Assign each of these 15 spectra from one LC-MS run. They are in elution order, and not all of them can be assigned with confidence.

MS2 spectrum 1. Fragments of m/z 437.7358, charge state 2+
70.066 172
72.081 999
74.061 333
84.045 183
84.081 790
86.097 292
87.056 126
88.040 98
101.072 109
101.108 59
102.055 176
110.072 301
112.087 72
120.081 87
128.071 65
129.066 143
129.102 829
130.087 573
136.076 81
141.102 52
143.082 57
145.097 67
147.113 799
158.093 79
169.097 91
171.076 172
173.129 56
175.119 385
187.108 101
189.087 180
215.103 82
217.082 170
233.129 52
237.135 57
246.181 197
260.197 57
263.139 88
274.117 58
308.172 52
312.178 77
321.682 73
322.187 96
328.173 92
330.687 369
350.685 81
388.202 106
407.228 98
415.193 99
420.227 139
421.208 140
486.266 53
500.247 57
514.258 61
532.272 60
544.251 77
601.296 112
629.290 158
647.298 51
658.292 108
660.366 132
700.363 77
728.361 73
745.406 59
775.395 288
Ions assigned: {"72.08": "imm(V)", "84.05": "imm(E-H2O)", "84.08": "imm(K-NH3)", "88.04": "imm(D)", "101.11": "imm(K)", "102.06": "imm(E)", "112.09": "imm(R-NH3)", "129.10": "y1-H2O", "130.09": "y1-NH3", "147.11": "y1", "187.11": "a2", "215.10": "b2", "246.18": "y2", "321.68": "y5-H2O(2+)", "330.69": "y5(2+)", "388.20": "y6(2+)", "415.19": "internal-ERE", "500.25": "b4", "514.26": "internal-EREV", "601.30": "a5", "629.29": "b5", "660.37": "y5", "700.36": "a6", "728.36": "b6", "775.40": "y6"}
Proposed peptides:
  VDEREVK, probability 65%

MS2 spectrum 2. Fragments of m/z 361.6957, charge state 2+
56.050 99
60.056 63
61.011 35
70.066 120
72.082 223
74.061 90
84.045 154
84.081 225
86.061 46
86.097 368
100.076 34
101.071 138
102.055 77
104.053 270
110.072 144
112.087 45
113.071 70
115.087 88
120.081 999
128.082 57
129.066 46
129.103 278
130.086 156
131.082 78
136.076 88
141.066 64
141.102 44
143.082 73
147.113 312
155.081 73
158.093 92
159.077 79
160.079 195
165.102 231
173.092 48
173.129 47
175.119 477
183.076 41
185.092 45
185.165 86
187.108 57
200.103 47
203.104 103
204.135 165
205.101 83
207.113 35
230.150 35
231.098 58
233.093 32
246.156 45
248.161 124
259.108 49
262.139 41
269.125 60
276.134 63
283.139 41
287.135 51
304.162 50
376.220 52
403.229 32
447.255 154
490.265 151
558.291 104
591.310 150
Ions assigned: {"74.06": "imm(T)", "84.05": "imm(Q-NH3)", "84.08": "imm(K-NH3)", "101.07": "imm(Q)", "120.08": "imm(F)", "129.10": "y1-H2O", "130.09": "y1-NH3", "147.11": "y1", "200.10": "internal-AGA", "230.15": "y2-H2O", "248.16": "y2", "259.11": "b2-NH3", "276.13": "b2", "376.22": "y4", "447.26": "y5", "558.29": "y6-NH3"}
Proposed peptides:
  FQAGATK, probability 70%

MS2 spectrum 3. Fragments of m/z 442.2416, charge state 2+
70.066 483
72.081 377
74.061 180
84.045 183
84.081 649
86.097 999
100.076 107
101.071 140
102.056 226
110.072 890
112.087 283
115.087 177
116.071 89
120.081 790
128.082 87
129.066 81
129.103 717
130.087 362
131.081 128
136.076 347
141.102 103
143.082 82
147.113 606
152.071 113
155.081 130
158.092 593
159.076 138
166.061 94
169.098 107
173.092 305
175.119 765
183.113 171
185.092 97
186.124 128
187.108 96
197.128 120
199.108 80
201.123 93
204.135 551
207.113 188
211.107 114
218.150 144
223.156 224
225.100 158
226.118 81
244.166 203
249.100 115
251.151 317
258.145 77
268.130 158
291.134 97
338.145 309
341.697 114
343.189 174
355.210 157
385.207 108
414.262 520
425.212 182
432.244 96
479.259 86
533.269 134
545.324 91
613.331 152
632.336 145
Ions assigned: -
Proposed peptides: unassigned

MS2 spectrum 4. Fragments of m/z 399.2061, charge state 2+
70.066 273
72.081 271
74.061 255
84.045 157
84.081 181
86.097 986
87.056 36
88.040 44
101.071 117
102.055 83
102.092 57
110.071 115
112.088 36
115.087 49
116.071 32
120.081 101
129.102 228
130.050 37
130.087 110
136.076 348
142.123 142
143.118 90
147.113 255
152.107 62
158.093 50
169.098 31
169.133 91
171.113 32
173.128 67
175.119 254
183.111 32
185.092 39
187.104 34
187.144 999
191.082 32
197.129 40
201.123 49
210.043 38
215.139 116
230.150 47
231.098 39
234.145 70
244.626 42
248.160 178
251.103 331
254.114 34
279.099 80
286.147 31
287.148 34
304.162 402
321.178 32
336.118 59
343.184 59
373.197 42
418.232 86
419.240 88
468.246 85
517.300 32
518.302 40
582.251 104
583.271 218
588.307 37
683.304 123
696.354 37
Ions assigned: {"74.06": "a1", "84.08": "imm(K-NH3)", "86.10": "imm(L/I)", "88.04": "imm(D)", "129.10": "y1-H2O", "130.09": "y1-NH3", "136.08": "imm(Y)", "147.11": "y1", "187.14": "a2", "197.13": "b2-H2O", "215.14": "b2", "230.15": "y2-H2O", "248.16": "y2", "336.12": "internal-DGY", "468.25": "y4", "583.27": "y5", "696.35": "y6"}
Proposed peptides:
  TLDGYTK, probability 85%
Mods: none; Formula: C35H56N8O13; Intensity explained: 50%; Order not shown by the fragments: G4-Y5

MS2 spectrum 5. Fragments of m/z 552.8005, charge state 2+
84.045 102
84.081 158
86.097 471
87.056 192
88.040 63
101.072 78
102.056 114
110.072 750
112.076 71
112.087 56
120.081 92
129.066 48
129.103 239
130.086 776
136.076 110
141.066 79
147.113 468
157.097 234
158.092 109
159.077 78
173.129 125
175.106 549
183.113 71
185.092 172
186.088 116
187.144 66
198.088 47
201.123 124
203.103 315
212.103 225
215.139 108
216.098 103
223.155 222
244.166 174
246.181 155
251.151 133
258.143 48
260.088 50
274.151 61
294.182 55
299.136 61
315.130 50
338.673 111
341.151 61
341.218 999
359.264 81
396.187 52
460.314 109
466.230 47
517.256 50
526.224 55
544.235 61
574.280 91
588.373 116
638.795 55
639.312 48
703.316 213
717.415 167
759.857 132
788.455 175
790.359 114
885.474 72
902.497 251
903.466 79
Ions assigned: {"84.05": "imm(E-H2O)", "84.08": "imm(K-NH3)", "86.10": "imm(L/I)", "87.06": "imm(N)", "101.07": "imm(Q)", "102.06": "imm(E)", "129.10": "y1-H2O", "130.09": "y1-NH3", "147.11": "y1", "175.11": "a2", "185.09": "b2-H2O", "203.10": "b2", "246.18": "y2", "299.14": "b3-H2O", "315.13": "internal-NAE", "359.26": "y3", "460.31": "y4", "588.37": "y5", "717.42": "y6", "788.46": "y7", "885.47": "y8-NH3", "902.50": "y8"}
Proposed peptides:
  TTNAEQTLVK, probability 90%
Mods: none; Formula: C46H81N13O18; Intensity explained: 47%; Order not shown by the fragments: none

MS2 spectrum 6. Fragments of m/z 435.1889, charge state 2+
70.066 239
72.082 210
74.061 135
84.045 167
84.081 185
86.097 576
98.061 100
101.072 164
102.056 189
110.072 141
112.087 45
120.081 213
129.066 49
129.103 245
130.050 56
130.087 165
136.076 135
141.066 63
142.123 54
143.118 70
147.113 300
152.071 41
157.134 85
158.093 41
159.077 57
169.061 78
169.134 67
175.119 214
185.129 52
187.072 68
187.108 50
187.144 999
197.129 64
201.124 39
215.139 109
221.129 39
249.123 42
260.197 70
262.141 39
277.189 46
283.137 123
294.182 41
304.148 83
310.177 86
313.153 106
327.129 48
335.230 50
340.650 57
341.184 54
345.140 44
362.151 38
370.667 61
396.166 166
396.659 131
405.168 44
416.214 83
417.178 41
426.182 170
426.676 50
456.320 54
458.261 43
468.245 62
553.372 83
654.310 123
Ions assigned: -
Proposed peptides: no confident match

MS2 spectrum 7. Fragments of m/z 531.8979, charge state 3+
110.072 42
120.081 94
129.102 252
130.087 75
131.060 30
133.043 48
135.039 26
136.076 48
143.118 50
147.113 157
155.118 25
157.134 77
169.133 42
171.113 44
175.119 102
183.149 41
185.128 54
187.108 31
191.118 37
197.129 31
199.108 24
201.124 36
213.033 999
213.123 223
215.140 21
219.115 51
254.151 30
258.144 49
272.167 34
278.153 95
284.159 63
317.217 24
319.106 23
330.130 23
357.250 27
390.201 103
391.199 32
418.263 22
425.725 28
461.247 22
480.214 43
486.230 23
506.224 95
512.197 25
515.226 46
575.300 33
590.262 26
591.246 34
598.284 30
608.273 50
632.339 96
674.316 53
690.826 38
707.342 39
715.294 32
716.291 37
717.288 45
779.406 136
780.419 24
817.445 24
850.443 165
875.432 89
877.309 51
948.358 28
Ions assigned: -
Proposed peptides: not identified

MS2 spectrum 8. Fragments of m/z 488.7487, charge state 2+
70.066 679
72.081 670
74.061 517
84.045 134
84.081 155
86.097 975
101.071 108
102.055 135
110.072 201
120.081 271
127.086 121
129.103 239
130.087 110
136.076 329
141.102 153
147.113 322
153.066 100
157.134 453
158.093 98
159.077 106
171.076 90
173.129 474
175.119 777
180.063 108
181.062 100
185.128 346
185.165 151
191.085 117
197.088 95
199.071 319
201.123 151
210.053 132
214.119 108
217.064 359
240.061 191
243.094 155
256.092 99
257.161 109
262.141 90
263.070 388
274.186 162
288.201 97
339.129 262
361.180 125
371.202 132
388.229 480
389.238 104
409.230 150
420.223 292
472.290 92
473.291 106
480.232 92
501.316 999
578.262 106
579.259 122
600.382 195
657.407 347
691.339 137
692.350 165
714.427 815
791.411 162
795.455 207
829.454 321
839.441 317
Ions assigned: -
Proposed peptides: unknown

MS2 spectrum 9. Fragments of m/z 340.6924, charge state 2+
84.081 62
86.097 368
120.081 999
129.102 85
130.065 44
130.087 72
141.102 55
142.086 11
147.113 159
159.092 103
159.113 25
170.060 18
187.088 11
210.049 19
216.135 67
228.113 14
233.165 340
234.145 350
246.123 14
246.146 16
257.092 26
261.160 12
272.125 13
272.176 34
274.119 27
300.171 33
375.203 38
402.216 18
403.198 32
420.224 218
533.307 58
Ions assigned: -
Proposed peptides: unknown

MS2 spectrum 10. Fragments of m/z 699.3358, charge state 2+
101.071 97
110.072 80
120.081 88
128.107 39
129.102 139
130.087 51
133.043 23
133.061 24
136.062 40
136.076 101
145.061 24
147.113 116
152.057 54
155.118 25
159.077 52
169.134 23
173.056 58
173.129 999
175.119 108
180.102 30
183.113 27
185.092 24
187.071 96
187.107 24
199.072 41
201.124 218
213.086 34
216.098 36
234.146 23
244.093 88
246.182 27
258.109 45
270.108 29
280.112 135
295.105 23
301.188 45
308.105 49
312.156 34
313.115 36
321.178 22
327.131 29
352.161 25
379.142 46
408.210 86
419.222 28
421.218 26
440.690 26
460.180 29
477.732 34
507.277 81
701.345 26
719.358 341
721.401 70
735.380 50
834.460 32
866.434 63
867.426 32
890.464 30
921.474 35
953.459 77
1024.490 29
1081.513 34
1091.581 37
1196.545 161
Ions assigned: {"120.08": "imm(F)", "129.10": "y1-H2O", "130.09": "y1-NH3", "147.11": "y1", "159.08": "a2", "187.07": "b2", "187.11": "y2-NH3", "258.11": "b3", "419.22": "y4", "921.47": "y9-NH3"}
Proposed peptides:
  DAADSSFTAINTGK, probability 35%
  TVNEPWTMGFSK isolated at M+1, probability 15%
The fragments do not clearly separate these candidates.
Apparently also in the isolation window: C(cam)FAGEIPVHSPGK [z=2] - y3 301.19, b2 308.11, b3 379.14, y7 721.40, y11 1091.58

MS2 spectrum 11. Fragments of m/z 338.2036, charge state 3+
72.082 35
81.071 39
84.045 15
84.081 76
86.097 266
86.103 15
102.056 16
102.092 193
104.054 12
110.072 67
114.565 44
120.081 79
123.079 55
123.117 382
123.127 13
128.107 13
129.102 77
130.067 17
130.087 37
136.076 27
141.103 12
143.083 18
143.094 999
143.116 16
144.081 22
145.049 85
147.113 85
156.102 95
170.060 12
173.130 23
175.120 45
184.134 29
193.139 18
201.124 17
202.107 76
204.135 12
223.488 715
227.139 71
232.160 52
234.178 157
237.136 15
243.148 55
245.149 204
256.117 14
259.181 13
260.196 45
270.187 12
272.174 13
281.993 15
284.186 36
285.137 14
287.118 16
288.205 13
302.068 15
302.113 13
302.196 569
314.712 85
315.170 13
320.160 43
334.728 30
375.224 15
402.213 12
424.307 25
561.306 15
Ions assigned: -
Proposed peptides: no confident match

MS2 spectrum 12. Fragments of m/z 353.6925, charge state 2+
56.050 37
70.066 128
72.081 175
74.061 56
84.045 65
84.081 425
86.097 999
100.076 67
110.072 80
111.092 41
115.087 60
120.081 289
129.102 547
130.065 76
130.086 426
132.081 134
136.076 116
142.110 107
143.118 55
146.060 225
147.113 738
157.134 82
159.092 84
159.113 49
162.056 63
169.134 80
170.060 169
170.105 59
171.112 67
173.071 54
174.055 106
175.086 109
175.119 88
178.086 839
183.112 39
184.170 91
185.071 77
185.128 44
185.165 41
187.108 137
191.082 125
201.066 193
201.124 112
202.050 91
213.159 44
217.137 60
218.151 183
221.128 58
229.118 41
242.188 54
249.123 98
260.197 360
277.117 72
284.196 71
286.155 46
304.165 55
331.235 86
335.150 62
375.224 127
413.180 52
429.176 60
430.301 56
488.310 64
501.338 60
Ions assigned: -
Proposed peptides: unidentified

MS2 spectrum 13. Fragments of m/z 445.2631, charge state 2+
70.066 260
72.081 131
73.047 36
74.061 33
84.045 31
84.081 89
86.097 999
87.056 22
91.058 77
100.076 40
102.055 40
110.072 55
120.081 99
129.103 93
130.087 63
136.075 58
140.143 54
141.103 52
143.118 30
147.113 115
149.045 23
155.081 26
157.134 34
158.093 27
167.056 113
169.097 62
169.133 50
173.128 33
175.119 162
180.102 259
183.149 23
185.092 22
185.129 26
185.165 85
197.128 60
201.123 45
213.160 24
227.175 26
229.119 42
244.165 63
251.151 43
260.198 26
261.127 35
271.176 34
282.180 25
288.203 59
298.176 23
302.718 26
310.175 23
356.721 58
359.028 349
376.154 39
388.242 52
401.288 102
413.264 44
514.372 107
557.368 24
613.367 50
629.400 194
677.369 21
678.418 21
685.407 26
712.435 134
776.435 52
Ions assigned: {"86.10": "imm(L/I)", "158.09": "y1-NH3", "175.12": "y1", "197.13": "b2-CH4SO", "261.13": "b2", "271.18": "y2-NH3", "288.20": "y2", "376.15": "b3", "401.29": "y3", "413.26": "p-CH4SO(2+)", "514.37": "y4", "629.40": "y5", "712.44": "y6-CH4SO", "776.44": "y6"}
Proposed peptides:
  IM(ox)DIIIR, probability 95%
Mods: oxidation on M2; Formula: C39H72N10O11S; Intensity explained: 40%; Order not shown by the fragments: none

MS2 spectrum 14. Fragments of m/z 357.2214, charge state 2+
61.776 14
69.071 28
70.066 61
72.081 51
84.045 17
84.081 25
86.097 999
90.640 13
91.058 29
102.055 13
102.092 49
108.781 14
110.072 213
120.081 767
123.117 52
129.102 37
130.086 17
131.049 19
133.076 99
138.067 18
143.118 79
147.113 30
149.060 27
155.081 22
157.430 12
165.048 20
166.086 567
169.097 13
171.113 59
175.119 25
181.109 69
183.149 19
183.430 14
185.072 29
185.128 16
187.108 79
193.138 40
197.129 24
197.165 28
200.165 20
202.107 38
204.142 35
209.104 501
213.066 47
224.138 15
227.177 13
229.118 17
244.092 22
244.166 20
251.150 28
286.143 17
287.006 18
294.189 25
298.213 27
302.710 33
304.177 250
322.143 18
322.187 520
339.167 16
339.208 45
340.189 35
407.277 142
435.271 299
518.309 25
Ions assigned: -
Proposed peptides: no reliable match

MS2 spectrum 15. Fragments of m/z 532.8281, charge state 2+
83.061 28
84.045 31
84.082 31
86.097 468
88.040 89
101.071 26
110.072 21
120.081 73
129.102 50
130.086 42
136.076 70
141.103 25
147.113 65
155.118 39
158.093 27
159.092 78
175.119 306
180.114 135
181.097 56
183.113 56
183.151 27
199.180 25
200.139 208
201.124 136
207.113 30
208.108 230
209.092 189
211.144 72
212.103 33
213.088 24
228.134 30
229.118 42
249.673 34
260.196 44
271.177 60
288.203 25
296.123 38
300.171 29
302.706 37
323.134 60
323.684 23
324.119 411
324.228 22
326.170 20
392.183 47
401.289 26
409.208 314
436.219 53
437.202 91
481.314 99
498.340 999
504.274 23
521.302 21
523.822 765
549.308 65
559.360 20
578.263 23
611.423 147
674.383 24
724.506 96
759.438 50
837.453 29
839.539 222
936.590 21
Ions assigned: -
Proposed peptides: no reliable match

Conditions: Organisms in this study: Caenorhabditis elegans and Homo sapiens. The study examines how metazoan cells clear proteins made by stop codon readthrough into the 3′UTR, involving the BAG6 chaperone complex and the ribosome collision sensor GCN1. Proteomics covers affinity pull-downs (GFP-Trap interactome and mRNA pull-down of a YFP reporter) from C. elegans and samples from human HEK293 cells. enzyme=trypsin. MS2 spectra: HCD, acquired on Q Exactive HF.